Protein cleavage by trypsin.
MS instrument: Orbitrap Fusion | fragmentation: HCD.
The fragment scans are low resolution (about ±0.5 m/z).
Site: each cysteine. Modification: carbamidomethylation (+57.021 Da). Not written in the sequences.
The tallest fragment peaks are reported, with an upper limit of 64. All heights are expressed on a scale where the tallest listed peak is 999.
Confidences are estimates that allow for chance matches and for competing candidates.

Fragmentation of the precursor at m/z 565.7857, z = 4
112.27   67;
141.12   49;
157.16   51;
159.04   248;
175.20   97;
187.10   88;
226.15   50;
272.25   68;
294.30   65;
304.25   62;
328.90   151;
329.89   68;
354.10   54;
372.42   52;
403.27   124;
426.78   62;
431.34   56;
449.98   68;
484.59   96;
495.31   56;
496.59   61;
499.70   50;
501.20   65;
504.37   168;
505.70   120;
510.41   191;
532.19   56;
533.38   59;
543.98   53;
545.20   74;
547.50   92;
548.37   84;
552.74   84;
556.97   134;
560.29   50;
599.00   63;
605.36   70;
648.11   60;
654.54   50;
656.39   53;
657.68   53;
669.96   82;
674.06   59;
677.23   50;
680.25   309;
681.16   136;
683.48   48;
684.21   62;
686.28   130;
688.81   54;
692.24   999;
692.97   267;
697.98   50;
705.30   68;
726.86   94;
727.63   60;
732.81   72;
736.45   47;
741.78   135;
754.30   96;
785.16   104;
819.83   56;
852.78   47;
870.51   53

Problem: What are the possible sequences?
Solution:
  DAPDRVVVDRSPSSSSTTVER (99%)

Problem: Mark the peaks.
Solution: 157.16 y1-H2O, 159.04 a2, 175.20 y1, 187.10 b2, 304.25 y2, 403.27 y3, 426.78 b8++, 484.59 b9++, 504.37 y4, 552.74 b16+++, 605.36 y5, 692.24 y6 or y19+++, 697.98 b13++, 741.78 b14++, 754.30 y14++, 785.16 b15++

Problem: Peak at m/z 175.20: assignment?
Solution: m/z 175.20 represents y1, namely the last residue (R), charge 1+.

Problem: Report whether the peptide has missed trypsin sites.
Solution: missed=2; after R5 and R10.

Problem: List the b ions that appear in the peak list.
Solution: b2, b8, b9, b13, b14, b15 and b16.